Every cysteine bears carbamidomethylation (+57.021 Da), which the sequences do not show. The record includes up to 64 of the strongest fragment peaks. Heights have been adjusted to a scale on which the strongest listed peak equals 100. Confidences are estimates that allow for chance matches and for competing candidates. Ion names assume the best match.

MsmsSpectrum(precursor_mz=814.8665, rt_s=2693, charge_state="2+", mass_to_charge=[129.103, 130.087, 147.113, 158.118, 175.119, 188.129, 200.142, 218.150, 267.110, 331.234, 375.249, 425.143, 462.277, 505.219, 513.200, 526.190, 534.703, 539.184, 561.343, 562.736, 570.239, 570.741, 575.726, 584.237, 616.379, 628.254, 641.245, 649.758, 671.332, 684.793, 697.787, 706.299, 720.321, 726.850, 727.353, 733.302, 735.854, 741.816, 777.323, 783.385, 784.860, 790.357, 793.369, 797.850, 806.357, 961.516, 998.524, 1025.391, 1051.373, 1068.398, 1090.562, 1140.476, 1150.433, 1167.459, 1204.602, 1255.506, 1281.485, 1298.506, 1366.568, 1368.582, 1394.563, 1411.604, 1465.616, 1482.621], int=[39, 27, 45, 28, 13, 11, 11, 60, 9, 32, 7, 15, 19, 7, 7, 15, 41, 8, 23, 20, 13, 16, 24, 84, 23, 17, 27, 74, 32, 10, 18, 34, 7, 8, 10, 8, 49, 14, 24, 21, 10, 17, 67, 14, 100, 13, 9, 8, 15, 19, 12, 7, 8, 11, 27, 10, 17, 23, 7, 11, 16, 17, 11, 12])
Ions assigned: 147.113 y1 +K; 218.150 y2 +A; 331.234 y3 +L; 462.277 y4 +M; 561.343 y5 +V; 961.516 y8 +ERD; 1090.562 y9 +E; 1204.602 y10 +N; 671.332 y11 2+ +H; 735.854 y12 2+ +E; 425.143 b3 +[Carbamyl]-DEH; 539.184 b4 +N; 1068.398 b8; 534.703 b8 2+; 1167.459 b9 +V; 584.237 b9 2+; 1298.506 b10 +M; 649.758 b10 2+; 1411.604 b11 +L; 706.299 b11 2+; 1482.621 b12 +A; 741.816 b12 2+; 129.103 y1-H2O; 130.087 y1-NH3; 200.142 y2-H2O; 726.850 y12-H2O 2+; 1051.373 b8-NH3; 526.190 b8-NH3 2+; 1150.433 b9-NH3; 575.726 b9-NH3 2+; 1281.485 b10-NH3; 641.245 b10-NH3 2+; 1394.563 b11-NH3; 697.787 b11-NH3 2+; 1465.616 b12-NH3; 733.302 b12-NH3 2+; 806.357 precursor-NH3 2+; 267.110 internal EH; 727.353 y12-H2O 2+ isotope
Shortlist:
- [Carbamyl]-DEHNEERDVMLAK, confident
Formula: C65H105N21O26S
Precursor error: -4.7 ppm
Intensity explained: 73%
From protein: DNA replication licensing factor MCM5 (MCM5, P33992)
Neutral mass: 1627.718 Da
Order taken from the database: E6-D8

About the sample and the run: Species of origin: Homo sapiens. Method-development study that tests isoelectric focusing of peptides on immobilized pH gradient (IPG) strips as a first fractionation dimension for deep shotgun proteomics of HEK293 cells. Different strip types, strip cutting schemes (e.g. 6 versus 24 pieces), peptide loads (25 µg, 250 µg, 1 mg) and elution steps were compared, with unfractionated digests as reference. Recorded for this sample: run type: fraction series; strain: HEK293; material: cells; dose: 250 µg peptide; fraction: 02. Digestion protease: trypsin. The spectra were recorded with HCD fragmentation.